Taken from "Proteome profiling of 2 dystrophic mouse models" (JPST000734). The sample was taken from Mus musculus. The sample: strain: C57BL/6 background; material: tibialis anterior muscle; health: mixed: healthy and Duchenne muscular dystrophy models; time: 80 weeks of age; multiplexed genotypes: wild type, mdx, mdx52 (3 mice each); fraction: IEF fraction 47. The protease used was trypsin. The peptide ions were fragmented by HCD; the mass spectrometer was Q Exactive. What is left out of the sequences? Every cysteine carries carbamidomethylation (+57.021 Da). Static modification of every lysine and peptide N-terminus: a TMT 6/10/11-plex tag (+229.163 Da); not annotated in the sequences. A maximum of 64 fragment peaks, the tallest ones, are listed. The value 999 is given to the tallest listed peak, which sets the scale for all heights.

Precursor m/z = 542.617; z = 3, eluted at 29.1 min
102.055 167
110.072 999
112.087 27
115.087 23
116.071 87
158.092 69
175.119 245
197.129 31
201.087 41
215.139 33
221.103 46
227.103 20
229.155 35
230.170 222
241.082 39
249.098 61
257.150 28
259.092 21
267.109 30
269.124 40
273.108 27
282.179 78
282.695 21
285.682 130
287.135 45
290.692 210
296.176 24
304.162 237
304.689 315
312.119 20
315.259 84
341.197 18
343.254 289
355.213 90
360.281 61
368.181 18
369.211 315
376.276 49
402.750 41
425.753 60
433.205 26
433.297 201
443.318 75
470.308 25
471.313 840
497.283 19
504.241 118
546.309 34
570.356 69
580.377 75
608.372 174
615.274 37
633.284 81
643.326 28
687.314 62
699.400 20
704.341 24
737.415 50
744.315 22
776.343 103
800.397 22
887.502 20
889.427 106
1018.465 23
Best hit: IQHELE[Methyl]EAEER
P(correct): 45%
Close rivals: LQHELE[Methyl]EAEER, probability 45%
I/L variants: identical fragment masses.
Observed mass: 1624.829 Da
Peak labels, taking the likeliest candidate:
- 102.055: E immonium
- 110.072: H immonium
- 112.087: R-NH3 immonium
- 158.092: y1-NH3
- 175.119: y1
- 201.087: EA internal
- 229.155: LE[Methyl]-CO internal
- 230.170: cleaved tag
- 241.082: EE-H2O internal
- 249.098: HE-H2O internal
- 257.150: LE[Methyl] internal
- 259.092: EE internal
- 267.109: HE internal
- 273.108: E[Methyl]E internal
- 287.135: y2-NH3
- 296.176: b3-NH3(2+)
- 304.162: y2
- 304.689: b3(2+)
- 315.259: a1
- 343.254: b1
- 369.211: b4(2+)
- 425.753: b5(2+)
- 433.205: y3
- 443.318: a2
- 471.313: b2
- 497.283: b6(2+)
- 504.241: y4
- 580.377: a3
- 608.372: b3
- 615.274: y5-H2O
- 633.284: y5
- 737.415: b4
- 776.343: y6
- 889.427: y7
- 1018.465: y8